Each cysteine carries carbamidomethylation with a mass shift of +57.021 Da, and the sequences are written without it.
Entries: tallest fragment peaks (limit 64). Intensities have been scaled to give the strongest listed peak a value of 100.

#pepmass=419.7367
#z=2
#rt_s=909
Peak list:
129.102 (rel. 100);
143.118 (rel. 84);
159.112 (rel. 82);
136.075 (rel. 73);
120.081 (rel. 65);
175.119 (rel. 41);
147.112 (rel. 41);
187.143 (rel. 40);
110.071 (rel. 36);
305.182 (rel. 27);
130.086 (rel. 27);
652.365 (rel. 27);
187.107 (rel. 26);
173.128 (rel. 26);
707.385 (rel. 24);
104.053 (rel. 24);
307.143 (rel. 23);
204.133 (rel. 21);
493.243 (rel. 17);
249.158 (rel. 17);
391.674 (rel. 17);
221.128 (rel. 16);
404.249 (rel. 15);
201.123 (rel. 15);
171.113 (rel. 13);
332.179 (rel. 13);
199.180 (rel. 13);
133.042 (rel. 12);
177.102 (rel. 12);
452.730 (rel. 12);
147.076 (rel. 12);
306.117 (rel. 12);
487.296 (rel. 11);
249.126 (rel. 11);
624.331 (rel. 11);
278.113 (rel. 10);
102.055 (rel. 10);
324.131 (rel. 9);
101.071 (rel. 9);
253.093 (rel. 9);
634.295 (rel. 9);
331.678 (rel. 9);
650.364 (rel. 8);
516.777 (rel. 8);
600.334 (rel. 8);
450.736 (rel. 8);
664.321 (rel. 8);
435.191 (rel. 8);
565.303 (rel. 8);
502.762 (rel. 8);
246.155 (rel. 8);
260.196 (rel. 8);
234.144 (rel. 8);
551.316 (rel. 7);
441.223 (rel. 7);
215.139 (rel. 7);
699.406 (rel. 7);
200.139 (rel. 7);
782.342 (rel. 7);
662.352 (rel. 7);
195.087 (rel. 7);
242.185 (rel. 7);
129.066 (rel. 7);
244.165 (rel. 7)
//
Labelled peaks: 147.11 (y1); 260.20 (y2); 404.25 (y4); 624.33 (y6); 215.14 (b2); 129.10 (y1-H2O); 130.09 (y1-NH3); 242.19 (y2-H2O); 187.14 (a2); 244.17 (a3); 136.08 (imm(Y))
Call: TLGYGSIK
Posterior probability: 0.95
Modified residues: none; Matched intensity: 27%; Cleavages seen: 4 of 7; Source protein: Protein RALF-like 16 (RALFL16, A8MRM1); Position in protein: 31-38; Protein's organism: Arabidopsis thaliana

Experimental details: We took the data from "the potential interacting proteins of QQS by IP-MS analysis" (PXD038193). Source organism: Arabidopsis thaliana. Experimental condition: material: anthers; time: flower stage 12-15; genotype: wild type; extract: anti-FLAG immunoprecipitation. Protease for the digest: trypsin. Instrument: LTQ; fragmentation: HCD.